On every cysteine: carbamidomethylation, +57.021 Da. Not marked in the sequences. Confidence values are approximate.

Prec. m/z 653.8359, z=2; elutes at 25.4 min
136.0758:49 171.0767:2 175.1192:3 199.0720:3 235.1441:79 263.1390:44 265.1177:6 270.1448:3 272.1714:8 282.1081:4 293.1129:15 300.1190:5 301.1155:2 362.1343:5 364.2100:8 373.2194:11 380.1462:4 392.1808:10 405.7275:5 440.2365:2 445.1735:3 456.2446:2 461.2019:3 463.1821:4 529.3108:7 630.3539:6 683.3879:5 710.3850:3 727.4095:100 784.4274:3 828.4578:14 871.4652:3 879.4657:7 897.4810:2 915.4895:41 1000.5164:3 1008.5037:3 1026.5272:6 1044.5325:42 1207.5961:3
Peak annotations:
| m/z | ion |
|---|---|
| 175.12 | y1 |
| 272.17 | y2 |
| 373.22 | y3 |
| 529.31 | y5 |
| 630.35 | y6 |
| 727.41 | y7 |
| 364.21 | y7^2+ |
| 828.46 | y8 |
| 915.49 | y9 |
| 1044.53 | y10 |
| 1207.60 | y11 |
| 263.14 | b2 |
| 392.18 | b3 |
| 710.39 | y7-17 |
| 405.73 | y8-18^2+ |
| 897.48 | y9-18 |
| 1026.53 | y10-18 |
| 461.20 | b4-18 |
| 235.14 | a2 |
| 265.12 | internal YE-28 |
| 293.11 | internal YE |
| 362.13 | internal YES-18 |
| 380.15 | internal YES |
| 456.24 | internal PTGVT |
| 136.08 | imm(Y) |
First choice: VYESTPTGVTPR (99%)
PTMs: none
Chemical formula: C57H91N15O20
Theoretical neutral mass: 1305.6565 Da
Error: +0.6 ppm
Cleavages seen: 10 of 11
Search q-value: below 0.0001
Protein: S-adenosyl methyltransferase (FRAAL1638, Q0RQ83)
Taxon: Frankia alni
Order not fixed by the main ion series: G8-V9

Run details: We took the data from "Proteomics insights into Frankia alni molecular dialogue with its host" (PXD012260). Origin (species): Frankia alni ACN14a. Recorded for this sample: strain: ACN14a. The peptides come from proteins digested with trypsin. Data were collected on Q Exactive.